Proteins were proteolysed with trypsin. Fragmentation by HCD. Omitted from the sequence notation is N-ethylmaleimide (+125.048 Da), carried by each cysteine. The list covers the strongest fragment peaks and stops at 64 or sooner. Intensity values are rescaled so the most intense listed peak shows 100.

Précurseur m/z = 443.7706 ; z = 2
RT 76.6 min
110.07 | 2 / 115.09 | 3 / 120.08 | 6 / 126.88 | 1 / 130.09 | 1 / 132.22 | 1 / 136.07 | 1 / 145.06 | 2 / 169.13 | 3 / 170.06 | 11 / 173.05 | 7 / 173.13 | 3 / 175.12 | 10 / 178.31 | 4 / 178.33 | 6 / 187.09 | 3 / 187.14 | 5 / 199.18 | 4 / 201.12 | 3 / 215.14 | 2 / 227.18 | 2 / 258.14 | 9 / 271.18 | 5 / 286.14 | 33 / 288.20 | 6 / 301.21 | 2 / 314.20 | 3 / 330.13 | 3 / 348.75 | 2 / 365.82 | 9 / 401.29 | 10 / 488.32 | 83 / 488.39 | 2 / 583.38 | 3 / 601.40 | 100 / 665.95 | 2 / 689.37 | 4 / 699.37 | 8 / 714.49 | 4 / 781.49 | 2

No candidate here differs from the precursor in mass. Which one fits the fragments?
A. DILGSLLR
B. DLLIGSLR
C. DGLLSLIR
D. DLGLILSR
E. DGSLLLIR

(C)
The number of matched b and y ions is 4 for A, 2 for B, 9 for C, 5 for D and 5 for E.

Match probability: 99%
Assigned peaks: y1+ 175.12; y2+ 288.20; y3+ 401.29; y4+ 488.32; y5+ 601.40; y5++ 301.21; y6+ 714.49; b2+ 173.05; b3+ 286.14; y2-NH3+ 271.18; y5-H2O+ 583.38; y6-H2O++ 348.75; a2+ 145.06; a3+ 258.14; internal LS-CO 173.13; internal LL-CO 199.18; internal LS 201.12; internal LL 227.18; internal LLS 314.20